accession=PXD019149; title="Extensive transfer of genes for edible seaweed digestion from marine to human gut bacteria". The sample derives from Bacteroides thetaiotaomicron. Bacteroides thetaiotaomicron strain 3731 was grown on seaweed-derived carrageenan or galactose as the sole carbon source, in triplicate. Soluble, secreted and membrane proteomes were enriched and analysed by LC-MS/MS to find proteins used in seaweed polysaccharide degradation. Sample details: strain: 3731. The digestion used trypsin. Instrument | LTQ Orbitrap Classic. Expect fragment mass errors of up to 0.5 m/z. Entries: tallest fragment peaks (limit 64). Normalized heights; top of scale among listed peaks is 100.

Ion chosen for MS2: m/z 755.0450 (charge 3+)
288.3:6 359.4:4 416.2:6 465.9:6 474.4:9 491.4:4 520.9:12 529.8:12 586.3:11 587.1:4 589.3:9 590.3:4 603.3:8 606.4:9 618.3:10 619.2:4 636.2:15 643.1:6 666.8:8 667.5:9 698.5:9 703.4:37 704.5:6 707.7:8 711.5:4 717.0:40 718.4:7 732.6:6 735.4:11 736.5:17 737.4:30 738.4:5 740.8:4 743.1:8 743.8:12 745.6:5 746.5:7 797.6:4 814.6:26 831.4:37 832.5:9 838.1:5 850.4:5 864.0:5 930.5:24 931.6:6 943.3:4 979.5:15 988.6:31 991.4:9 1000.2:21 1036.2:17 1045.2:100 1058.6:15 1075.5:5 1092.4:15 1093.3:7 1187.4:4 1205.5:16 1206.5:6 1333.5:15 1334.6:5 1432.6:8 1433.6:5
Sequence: TYNASVVDEIIQVQNDDAIR 99%
Modified residues: none
Calculated monoisotopic mass: 2262.1128 Da
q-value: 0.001
Assigned peaks: 288.3 [y2] | 359.4 [y3] | 416.2 [y7++] | 465.9 [y8++] | 474.4 [y4] | 529.8 [y9++] | 586.3 [y10++] | 589.3 [y5] | 590.3 [y5 iso1] | 603.3 [b11++] | 618.3 [b6-H2O] | 636.2 [b6] | 643.1 [y11++] | 667.5 [b12++] | 698.5 [y12-H2O++] | 703.4 [y6] | 704.5 [y6 iso1] | 717.0 [b13++] | 718.4 [b7-NH3] | 735.4 [b7] | 814.6 [y14++] | 831.4 [y7] | 832.5 [y7 iso1] | 838.1 [b15++] | 850.4 [b8] | 864.0 [y15++] | 930.5 [y8] | 931.6 [y8 iso1] | 943.3 [y17++] | 979.5 [b9] | 988.6 [b18++] | 1000.2 [y18++] | 1036.2 [b19-H2O++] | 1045.2 [b19++] | 1058.6 [y9] | 1075.5 [b10-NH3] | 1092.4 [b10] | 1093.3 [b10 iso1] | 1205.5 [b11] | 1206.5 [b11 iso1] | 1333.5 [b12] | 1334.6 [b12 iso1] | 1432.6 [b13] | 1433.6 [b13 iso1]